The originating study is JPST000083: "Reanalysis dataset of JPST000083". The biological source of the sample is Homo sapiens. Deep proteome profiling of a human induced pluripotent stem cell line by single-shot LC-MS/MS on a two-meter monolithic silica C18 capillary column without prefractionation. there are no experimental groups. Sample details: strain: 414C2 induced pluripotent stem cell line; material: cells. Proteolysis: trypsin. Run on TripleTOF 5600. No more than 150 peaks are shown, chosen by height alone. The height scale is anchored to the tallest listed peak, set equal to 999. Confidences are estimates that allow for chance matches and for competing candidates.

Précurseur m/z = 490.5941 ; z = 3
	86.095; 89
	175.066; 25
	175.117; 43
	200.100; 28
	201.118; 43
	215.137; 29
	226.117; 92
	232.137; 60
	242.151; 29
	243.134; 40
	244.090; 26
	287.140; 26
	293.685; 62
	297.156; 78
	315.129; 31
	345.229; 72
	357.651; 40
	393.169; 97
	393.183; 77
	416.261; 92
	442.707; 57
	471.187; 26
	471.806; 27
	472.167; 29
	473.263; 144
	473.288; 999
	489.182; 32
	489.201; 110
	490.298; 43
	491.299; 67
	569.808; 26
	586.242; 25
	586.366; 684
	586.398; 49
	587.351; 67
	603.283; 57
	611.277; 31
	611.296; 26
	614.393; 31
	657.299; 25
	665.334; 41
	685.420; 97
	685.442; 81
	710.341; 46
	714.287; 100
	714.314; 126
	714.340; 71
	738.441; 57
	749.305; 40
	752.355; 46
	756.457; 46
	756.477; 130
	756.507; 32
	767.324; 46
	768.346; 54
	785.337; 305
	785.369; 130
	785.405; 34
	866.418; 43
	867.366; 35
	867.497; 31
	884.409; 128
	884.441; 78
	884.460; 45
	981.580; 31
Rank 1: SSAQDPQAVLGALGR
Probability: 99%
Mods: none | Molecular formula: C61H104N20O22 | Monoisotopic mass: 1468.7634 Da | Explained intensity: 61% | Bonds covered: 10 of 14 | Taxon: Homo sapiens | Observed mass: 1468.760 Da | Residues the ladder does not order: S1-D5
Annotation: 86.095 is imm L/I | 175.117 is y1 | 226.117 is internal-PQ | 232.137 is y2 | 242.151 is internal-LGA | 244.090 is internal-QD | 293.685 is y6²⁺ | 297.156 is internal-PQA | 315.129 is internal-AQD | 345.229 is y3 | 416.261 is y4 | 471.187 is b5-H2O | 472.167 is b5-NH3 | 473.288 is y5 | 586.242 is b6 | 586.366 is y6 | 685.442 is y7 | 714.314 is b7 | 756.477 is y8 | 767.324 is b8-H2O | 785.337 is b8 | 867.366 is b9-NH3 | 867.497 is y9-NH3 | 884.409 is b9 | 981.580 is y10